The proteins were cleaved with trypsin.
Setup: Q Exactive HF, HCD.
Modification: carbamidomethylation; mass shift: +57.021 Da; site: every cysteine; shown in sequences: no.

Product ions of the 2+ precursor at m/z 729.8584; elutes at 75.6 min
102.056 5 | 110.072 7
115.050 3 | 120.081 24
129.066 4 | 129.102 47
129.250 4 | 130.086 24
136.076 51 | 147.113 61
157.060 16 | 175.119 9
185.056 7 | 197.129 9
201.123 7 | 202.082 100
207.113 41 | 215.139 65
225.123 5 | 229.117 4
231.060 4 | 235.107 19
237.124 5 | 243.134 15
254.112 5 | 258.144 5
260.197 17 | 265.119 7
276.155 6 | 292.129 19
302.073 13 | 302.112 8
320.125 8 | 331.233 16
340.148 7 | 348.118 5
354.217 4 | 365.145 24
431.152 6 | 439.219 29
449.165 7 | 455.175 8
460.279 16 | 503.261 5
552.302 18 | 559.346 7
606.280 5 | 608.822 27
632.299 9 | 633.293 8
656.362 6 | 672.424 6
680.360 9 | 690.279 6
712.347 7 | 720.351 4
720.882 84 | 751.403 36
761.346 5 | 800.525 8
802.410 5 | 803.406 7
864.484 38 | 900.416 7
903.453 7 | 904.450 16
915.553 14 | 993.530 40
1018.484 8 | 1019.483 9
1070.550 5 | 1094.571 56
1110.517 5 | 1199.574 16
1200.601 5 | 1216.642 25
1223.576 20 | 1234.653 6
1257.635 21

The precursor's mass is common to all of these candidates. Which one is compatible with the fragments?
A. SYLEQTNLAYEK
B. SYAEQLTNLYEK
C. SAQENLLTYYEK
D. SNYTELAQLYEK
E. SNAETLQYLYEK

Answer D: SNYTELAQLYEK. b and y ions matched to peaks: 3 for A, 4 for B, 3 for C, 12 for D and 6 for E.

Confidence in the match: 99%
Peak annotations: 102.06 [imm. E] | 129.10 [y_1-H2O+] | 130.09 [y_1-NH3+] | 136.08 [imm. Y] | 147.11 [y_1+] | 185.06 [b_2-NH3+] | 202.08 [b_2+] | 215.14 [int EL-CO] | 225.12 [int EL-H2O] | 237.12 [int YT-CO] | 243.13 [int EL] | 258.14 [y_2-H2O+] | 265.12 [int YT] | 276.16 [y_2+] | 348.12 [b_3-NH3+] | 365.15 [b_3+] | 439.22 [y_3+] | 449.17 [b_4-NH3+] | 552.30 [y_4+] | 680.36 [y_5+] | 751.40 [y_6+] | 761.35 [b_7-H2O+] | 864.48 [y_7+] | 993.53 [y_8+] | 1094.57 [y_9+] | 1257.64 [y_10+]